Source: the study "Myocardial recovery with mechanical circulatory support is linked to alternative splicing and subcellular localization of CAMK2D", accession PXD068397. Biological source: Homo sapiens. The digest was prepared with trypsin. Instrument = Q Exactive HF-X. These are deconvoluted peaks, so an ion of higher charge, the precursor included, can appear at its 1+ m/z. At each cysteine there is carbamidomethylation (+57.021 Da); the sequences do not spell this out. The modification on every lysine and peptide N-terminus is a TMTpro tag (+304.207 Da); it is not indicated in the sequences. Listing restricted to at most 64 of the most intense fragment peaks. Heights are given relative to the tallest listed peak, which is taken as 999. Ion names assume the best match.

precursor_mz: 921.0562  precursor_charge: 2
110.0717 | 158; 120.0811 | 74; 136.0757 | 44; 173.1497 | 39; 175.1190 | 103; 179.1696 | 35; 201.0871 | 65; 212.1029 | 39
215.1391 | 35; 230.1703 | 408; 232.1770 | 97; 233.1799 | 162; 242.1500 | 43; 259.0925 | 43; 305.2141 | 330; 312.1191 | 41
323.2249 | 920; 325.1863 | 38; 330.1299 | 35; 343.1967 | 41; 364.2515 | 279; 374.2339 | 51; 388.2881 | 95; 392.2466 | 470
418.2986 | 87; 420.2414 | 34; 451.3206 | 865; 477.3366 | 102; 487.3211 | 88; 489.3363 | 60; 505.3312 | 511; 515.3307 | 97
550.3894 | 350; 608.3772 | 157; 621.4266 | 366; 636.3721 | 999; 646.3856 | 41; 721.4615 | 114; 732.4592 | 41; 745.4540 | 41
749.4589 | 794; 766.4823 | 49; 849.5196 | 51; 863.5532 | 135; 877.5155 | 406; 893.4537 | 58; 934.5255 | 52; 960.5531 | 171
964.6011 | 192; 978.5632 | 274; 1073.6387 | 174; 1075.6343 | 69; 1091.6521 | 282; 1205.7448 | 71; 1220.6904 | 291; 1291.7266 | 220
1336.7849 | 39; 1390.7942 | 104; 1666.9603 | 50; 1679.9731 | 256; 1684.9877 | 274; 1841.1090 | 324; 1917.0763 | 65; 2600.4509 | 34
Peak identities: 451.3206 [y1] | 550.3894 [y2] | 621.4266 [y3] | 863.5532 [y5] | 964.6011 [y6] | 1205.7448 [y8] | 1336.7849 [y9] | 392.2466 [b1] | 505.3312 [b2] | 636.3721 [b3] | 749.4589 [b4] | 877.5155 [b5] | 978.5632 [b6] | 1091.6521 [b7] | 1220.6904 [b8] | 1291.7266 [b9] | 1390.7942 [b10] | 732.4592 [y4-H2O] | 1075.6343 [y7-NH3] | 487.3211 [b2-H2O] | 960.5531 [b6-H2O] | 1073.6387 [b7-H2O] | 364.2515 [a1] | 477.3366 [a2] | 608.3772 [a3] | 721.4615 [a4] | 849.5196 [a5] | 1841.1090 [prec] | 201.0871 [internal-EA] | 215.1391 [internal-TL] | 242.1500 [internal-IQ] | 325.1863 [internal-IQT-H2O] | 343.1967 [internal-IQT] | 305.2141 [intact tag]
Candidate: SLMIQTLEAVK
Conf.: 99%
Runners-up: none
Molecular formula: C70[13C]14H147N15[15N]4O23S | Calculated monoisotopic mass: 1840.0989 Da | Error: -0.6 ppm | Matched intensity: 71% | Cleavages seen: 10 of 10 | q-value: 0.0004 | From protein: Small ribosomal subunit protein uS7m (MRPS7, Q9Y2R9) | Taxon: Homo sapiens | Measured neutral mass: 1840.098 Da | Order taken from the database: none